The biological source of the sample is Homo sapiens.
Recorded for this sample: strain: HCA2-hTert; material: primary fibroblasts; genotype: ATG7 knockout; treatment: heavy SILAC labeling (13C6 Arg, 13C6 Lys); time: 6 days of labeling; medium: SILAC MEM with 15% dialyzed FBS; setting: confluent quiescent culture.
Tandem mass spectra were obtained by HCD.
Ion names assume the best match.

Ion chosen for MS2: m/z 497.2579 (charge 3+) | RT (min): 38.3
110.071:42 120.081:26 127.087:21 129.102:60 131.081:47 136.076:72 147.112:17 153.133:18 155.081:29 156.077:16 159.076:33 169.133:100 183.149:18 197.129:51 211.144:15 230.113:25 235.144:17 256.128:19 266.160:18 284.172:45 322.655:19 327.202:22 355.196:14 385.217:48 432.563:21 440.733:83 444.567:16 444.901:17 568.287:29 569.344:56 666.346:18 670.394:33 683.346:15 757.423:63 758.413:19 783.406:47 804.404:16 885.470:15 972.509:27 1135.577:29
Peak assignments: y1 +K (147.112) | y2 +H (284.172) | y3 +T (385.217) | y5 +AL (569.344) | y6 +T (670.394) | y7 +S (757.423) | y8 +Q (885.470) | y9 +S (972.509) | y10 +Y (1135.577) | y10(2+) (568.287) | y12(2+) +PV (666.346) | y12(3+) (444.567) | b2 +TG (159.076) | b3 +P (256.128) | b4 +V (355.196) | y1-H2O (129.102) | y2-H2O (266.160) | a2 (131.081) | a4 (327.202) | internal GP-CO (127.087) | internal GP (155.081) | internal PV-CO (169.133) | internal PV (197.129) | H immonium (110.071) | Y immonium (136.076) | y12(3+) isotope (444.901)
Top hit: TGPVYSQSTALTHK (99%)
Modified residues: none; Mass error: -3.6 ppm; Cleavages seen: 11 of 13; Precursor neutral mass: 1488.752 Da; Order not fixed by the main ion series: T1-G2, A10-L11